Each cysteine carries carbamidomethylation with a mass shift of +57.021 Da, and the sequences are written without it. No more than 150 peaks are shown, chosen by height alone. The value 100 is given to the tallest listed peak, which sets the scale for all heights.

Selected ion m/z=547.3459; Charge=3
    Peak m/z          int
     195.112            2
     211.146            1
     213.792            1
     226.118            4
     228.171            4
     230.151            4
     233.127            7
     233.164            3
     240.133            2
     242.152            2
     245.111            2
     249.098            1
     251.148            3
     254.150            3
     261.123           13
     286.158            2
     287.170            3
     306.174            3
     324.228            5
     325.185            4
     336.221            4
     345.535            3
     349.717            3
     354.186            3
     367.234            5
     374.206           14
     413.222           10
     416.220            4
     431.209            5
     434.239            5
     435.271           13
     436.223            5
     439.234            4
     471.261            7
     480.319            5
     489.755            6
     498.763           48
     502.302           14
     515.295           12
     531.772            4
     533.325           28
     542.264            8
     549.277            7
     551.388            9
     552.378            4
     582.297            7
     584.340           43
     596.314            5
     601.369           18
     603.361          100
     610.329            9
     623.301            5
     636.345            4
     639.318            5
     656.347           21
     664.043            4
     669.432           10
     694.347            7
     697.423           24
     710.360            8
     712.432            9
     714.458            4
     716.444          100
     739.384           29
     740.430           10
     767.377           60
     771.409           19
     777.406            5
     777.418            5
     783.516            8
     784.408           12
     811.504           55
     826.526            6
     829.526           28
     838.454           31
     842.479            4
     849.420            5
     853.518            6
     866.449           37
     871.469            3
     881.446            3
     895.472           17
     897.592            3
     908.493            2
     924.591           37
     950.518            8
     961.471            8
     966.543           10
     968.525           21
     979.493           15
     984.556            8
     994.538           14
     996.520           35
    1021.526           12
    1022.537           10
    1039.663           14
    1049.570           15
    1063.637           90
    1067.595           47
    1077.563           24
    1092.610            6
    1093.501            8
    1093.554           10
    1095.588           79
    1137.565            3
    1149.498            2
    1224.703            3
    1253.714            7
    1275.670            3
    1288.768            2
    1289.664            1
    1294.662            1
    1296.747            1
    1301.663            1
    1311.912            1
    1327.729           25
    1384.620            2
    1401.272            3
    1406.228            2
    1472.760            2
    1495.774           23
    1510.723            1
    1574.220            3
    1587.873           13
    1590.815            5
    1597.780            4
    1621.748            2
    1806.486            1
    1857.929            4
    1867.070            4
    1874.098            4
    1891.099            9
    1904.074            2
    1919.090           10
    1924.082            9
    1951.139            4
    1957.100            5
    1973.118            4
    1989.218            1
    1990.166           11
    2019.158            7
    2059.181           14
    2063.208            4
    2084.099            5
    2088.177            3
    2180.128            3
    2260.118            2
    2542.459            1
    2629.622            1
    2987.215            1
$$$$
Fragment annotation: y3 at 435.271, y5 at 603.361, y6 at 716.444, y7 at 829.526, y9 at 1039.663, b2 at 228.171, b5 at 601.369, b6 2+ at 349.717, b7 at 811.504, b8 at 924.591, y4-NH3 at 515.295, b2-NH3 at 211.146, b4-NH3 at 471.261, b5-NH3 at 584.340, a7 at 783.516, int LPL at 324.228, int PYL at 374.206, int KPYL at 502.302, int PYLPLI at 697.423
Likeliest peptide: VKPYLPLIIAPLFR - 0.90
Modified residues: none
Molecular formula: C83H134N18O16
Protein match: Small subunit processome component 20 homolog (Utp20, Q5XG71)
Residues: 2666-2679
Measured neutral mass: 1639.016 Da
Order not fixed by the main ion series: V1-K2, P3-L5, A10-P11, L12-R14

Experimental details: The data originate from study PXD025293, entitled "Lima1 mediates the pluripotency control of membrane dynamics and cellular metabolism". Taxon: Mus musculus. Proteolytic enzyme: trypsin. Mass spectrometer used: timsTOF Pro. Fragment peaks have been charge-reduced to 1+ wherever their charge could be determined.